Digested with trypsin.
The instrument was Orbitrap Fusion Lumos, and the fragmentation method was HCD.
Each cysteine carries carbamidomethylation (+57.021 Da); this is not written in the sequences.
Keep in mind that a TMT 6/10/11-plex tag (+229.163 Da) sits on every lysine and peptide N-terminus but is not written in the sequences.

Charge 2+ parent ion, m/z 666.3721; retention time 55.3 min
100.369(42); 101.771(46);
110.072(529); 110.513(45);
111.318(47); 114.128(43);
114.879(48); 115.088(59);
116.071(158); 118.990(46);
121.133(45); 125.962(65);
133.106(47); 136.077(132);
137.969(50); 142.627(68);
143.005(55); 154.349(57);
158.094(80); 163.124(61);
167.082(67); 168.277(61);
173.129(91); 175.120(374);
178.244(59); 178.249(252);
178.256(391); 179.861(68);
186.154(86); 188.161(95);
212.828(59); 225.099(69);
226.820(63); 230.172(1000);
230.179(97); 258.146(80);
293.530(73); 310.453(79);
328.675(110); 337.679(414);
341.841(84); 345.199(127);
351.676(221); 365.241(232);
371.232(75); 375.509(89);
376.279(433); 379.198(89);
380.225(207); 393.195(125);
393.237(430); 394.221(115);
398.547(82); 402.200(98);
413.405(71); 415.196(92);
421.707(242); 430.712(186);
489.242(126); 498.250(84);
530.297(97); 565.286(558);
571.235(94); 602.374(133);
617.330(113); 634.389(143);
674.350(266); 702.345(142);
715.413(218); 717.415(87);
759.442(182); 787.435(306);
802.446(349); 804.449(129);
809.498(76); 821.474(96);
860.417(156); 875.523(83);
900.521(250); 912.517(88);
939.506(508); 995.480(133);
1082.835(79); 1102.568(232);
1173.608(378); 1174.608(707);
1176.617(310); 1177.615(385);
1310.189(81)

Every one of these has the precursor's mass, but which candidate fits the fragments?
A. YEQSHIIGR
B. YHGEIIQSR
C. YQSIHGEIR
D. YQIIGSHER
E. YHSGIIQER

E, namely YHSGIIQER.

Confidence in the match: 99%
Explained peaks: Imm-H = 110.072 | Imm-Y = 136.077 | y1-NH3 = 158.094 | y1 = 175.120 | cleaved tag = 230.172 | internal SGI = 258.146 | b4-H2O++ = 328.675 | b4++ = 337.679 | a1 = 365.241 | internal SGII = 371.232 | b1 = 393.237 | b5++ = 394.221 | y3-NH3 = 415.196 | b2 = 530.297 | b3 = 617.330 | b4 = 674.350 | y6 = 715.413 | a5 = 759.442 | b5 = 787.435 | y7 = 802.446 | b6 = 900.521 | y8 = 939.506